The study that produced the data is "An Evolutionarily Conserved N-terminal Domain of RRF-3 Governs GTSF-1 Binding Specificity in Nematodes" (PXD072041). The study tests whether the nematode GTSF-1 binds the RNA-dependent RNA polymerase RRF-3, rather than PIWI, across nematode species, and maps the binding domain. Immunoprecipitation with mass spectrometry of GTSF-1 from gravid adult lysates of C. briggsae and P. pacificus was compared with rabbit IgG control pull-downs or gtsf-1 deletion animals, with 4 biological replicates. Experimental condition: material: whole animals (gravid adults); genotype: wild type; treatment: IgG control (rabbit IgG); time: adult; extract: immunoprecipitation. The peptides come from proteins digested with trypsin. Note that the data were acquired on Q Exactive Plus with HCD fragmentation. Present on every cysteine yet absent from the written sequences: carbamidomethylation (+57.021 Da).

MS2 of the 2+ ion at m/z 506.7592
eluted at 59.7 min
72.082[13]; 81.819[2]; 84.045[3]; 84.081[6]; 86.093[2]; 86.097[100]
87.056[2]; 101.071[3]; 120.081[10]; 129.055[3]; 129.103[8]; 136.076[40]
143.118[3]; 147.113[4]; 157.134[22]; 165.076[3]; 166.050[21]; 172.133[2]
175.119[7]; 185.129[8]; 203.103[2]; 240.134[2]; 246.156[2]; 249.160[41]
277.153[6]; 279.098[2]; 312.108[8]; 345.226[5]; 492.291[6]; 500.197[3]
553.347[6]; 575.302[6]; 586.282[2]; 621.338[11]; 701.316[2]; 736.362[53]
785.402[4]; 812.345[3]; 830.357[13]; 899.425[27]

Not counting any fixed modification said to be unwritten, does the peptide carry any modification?
Nope.

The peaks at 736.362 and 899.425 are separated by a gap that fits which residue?
Between the peaks lies a gap of 163.063, matching tyrosine (Y), for which the residue mass is 163.063.

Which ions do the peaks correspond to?
175.119 [y(1)]; 246.156 [y(2)]; 345.226 [y(3)]; 492.291 [y(4)]; 621.338 [y(5)]; 736.362 [y(6)]; 899.425 [y(7)]; 277.153 [b(2)]; 249.160 [a(2)]; 279.098 [internal YD]; 72.082 [V immonium]; 84.045 [E-H2O immonium]; 86.097 [L/I immonium]; 120.081 [F immonium]; 136.076 [Y immonium]

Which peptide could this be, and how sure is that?
IYDEFVAR - 99%

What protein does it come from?
lactoylglutathione lyase (WBGene00114856, A0A2A6CJ25, Pristionchus pacificus), residues 518 to 525.